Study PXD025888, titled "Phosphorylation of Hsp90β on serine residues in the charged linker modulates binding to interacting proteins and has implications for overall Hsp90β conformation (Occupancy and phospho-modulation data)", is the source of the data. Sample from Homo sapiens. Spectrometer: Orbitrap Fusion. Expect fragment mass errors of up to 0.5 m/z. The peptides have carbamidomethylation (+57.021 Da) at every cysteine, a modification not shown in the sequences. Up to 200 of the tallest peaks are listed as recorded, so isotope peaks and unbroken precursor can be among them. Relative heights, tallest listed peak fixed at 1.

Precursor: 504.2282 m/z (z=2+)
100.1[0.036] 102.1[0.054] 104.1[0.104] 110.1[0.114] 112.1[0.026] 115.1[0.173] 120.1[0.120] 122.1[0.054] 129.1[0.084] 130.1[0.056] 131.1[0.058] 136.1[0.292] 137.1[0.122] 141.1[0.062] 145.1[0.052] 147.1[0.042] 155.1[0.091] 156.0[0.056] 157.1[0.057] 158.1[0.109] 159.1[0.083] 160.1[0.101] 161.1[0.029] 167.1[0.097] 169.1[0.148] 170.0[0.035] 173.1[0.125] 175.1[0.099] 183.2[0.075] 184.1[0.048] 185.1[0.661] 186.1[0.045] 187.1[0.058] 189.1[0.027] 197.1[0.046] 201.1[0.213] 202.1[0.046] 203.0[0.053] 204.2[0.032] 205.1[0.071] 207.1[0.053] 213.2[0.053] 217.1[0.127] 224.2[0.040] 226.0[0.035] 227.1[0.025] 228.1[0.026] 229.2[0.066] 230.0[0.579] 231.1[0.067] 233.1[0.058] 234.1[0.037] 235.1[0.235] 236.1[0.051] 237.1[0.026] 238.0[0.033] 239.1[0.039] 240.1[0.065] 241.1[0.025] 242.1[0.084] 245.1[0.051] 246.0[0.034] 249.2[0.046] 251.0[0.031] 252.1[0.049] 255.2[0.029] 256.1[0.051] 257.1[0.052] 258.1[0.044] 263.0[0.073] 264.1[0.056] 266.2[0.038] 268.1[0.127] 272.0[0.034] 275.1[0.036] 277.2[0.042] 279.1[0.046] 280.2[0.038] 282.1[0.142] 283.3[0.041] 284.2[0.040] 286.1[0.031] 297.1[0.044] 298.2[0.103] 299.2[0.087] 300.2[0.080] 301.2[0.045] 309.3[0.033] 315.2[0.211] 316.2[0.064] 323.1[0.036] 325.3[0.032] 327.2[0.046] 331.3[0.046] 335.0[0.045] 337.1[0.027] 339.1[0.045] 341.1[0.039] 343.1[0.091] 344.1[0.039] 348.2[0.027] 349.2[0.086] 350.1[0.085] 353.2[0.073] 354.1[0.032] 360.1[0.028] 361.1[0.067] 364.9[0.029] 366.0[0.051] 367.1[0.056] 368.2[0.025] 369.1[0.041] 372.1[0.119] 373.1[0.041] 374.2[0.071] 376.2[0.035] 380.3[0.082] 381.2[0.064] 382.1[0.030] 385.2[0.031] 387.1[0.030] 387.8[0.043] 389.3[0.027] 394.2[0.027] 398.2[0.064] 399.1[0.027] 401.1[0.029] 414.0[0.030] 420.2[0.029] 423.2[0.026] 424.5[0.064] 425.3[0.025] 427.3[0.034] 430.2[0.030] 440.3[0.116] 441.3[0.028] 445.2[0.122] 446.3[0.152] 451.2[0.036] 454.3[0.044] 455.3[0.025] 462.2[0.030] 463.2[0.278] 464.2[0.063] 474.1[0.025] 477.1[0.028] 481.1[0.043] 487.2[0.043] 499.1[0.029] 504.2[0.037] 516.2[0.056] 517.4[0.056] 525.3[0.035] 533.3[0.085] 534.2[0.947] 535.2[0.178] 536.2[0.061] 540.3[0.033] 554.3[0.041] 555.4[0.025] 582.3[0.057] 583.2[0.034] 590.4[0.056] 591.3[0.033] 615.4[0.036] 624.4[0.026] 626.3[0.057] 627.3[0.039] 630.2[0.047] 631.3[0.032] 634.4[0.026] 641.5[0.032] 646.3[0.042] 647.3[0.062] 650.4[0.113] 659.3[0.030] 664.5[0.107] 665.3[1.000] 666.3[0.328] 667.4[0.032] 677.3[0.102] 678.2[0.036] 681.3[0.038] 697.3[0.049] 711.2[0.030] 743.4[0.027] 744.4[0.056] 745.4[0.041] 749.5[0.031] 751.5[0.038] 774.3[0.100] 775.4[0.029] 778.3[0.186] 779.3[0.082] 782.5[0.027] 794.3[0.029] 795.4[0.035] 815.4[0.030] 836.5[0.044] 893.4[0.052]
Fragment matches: 185.1 = y1 +R[+10.0083], 300.2 = y2 +D, 463.2 = y3 +Y, 534.2 = y4 +A, 665.3 = y5 +M, 778.3 = y6 +L, 893.4 = y7 +D, 115.1 = b2 +GG, 230.0 = b3 +D, 343.1 = b4 +L, 167.1 = y1-H2O, 282.1 = y2-H2O, 445.2 = y3-H2O, 315.2 = a4, 104.1 = imm M, 136.1 = imm Y, 464.2 = y3+i, 535.2 = y4+i, 666.3 = y5+i, 779.3 = y6+i
Candidate peptides:
1) GGDLMAYDR[+10.0083] - 0.99
Chemical formula: C35[13C]6H64N8[15N]4O15S | Protein: Heterogeneous nuclear ribonucleoprotein K (HNRNPK, P61978) | Protein's organism: Homo sapiens | Measured neutral mass: 1006.442 Da